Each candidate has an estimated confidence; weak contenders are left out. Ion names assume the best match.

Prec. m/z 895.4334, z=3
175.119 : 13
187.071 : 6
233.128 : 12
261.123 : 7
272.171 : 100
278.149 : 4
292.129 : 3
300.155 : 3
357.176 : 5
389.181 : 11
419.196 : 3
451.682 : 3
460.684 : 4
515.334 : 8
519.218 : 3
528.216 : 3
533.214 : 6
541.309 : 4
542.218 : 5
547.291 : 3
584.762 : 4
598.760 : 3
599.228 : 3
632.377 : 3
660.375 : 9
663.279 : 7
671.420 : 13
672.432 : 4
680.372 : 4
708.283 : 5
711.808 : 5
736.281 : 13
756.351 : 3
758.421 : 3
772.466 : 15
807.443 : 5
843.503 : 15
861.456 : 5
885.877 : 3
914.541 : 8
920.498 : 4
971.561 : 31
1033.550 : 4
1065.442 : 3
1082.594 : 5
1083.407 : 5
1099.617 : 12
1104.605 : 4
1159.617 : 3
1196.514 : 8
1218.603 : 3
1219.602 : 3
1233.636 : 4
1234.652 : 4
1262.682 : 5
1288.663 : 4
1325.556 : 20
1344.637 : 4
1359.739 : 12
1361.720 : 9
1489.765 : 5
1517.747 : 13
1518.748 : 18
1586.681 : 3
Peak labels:
y1+ +R	175.12
y5+	515.33
y7+ +GV	671.42
y8+ +T	772.47
y9+ +A	843.50
y10+ +A	914.54
y11+ +G	971.56
y12+ +Q	1099.62
y13+ +Y	1262.68
y14+ +P	1359.74
y14++	680.37
b5+	599.23
b6+ +H	736.28
b8++ +PS	460.68
b9++ +Y	542.22
b10+ +I	1196.51
b10++	598.76
b11+ +E	1325.56
b11++	663.28
b12++ +P	711.81
b15++ +YQG	885.88
y12-NH3+	1082.59
y12-H2O++	541.31
b8-H2O++	451.68
b9-H2O++	533.21
a6+	708.28
internal PY-CO	233.13
internal PY	261.12
internal YQ	292.13
internal PYQ	389.18
Ranked matches: {"MESHNHPSYIEPYQGAATGVGGILR": "99%"}
Modifications: none | Theoretical neutral mass: 2683.2813 Da | Explained intensity: 50% | Cleavages seen: 15 of 24 | Protein: Phosphoribosylformylglycinamidine synthase subunit PurL (purL, Q5LS98) | Protein's organism: Ruegeria pomeroyi

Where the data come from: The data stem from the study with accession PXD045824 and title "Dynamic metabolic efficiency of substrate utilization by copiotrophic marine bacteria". Species listed for the study: Alteromonas macleodii and Ruegeria pomeroyi DSS-3. Recorded for this sample: strain: DSS-3; material: cells; medium: glucose + acetate. Digestion was done with trypsin. The instrument in this experiment was Orbitrap Fusion.